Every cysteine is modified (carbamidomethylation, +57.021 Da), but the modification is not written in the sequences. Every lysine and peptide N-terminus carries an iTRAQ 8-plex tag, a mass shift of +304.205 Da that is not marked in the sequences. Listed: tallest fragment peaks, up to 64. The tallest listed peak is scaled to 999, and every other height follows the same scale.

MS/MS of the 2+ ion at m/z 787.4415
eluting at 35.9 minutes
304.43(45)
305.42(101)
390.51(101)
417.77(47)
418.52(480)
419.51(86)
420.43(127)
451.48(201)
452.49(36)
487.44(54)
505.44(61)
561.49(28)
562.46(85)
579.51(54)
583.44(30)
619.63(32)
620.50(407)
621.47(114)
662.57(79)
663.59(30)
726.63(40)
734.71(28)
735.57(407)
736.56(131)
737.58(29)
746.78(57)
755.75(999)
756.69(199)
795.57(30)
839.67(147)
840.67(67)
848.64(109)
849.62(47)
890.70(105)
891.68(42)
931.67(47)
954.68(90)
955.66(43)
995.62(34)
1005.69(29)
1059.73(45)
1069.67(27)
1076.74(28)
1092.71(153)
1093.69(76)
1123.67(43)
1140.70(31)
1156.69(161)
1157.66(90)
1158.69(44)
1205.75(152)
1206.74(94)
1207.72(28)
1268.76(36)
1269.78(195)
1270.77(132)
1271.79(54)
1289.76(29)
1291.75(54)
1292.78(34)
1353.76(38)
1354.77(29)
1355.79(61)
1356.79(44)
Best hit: ISDDLM(ox)QK 99%
Formula: C53[13C]14H116N16[15N]2O22S | Explained intensity: 50% | Bonds covered: 7 of 7 | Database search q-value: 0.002 | Order not fixed by the main ion series: none
Annotated peaks:
304.43(45) (?)
305.42(101) (?)
390.51(101) (a1)
417.77(47) (?)
418.52(480) (b1)
419.51(86) (b1+i)
420.43(127) (y4²⁺)
451.48(201) (y1)
452.49(36) (y1+i)
487.44(54) (b2-H2O)
505.44(61) (b2)
561.49(28) (y2-H2O)
562.46(85) (y2-NH3)
579.51(54) (y2)
583.44(30) (?)
619.63(32) (?)
620.50(407) (b3)
621.47(114) (b3+i)
662.57(79) (?)
663.59(30) (?)
726.63(40) (y3)
734.71(28) (?)
735.57(407) (b4)
736.56(131) (b4+i)
737.58(29) (?)
746.78(57) (?)
755.75(999) (?)
756.69(199) (?)
795.57(30) (?)
839.67(147) (y4)
840.67(67) (y4+i)
848.64(109) (b5)
849.62(47) (b5+i)
890.70(105) (?)
891.68(42) (?)
931.67(47) (?)
954.68(90) (y5)
955.66(43) (y5+i)
995.62(34) (b6)
1005.69(29) (?)
1059.73(45) (?)
1069.67(27) (y6)
1076.74(28) (?)
1092.71(153) (?)
1093.69(76) (?)
1123.67(43) (b7)
1140.70(31) (?)
1156.69(161) (y7)
1157.66(90) (y7+i)
1158.69(44) (?)
1205.75(152) (?)
1206.74(94) (?)
1207.72(28) (?)
1268.76(36) (?)
1269.78(195) (?)
1270.77(132) (?)
1271.79(54) (?)
1289.76(29) (?)
1291.75(54) (?)
1292.78(34) (?)
1353.76(38) (?)
1354.77(29) (?)
1355.79(61) (?)
1356.79(44) (?)

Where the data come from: Source organism: Rattus rattus. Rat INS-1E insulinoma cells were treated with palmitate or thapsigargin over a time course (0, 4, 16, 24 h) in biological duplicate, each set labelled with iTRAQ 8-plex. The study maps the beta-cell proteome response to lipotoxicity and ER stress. Experimental condition: material: INS-1E insulinoma cells; strain: INS-1E. The protein sample was treated with trypsin for digestion. Acquired on LTQ Orbitrap Velos with CID. Fragment m/z values are accurate only to about 0.5.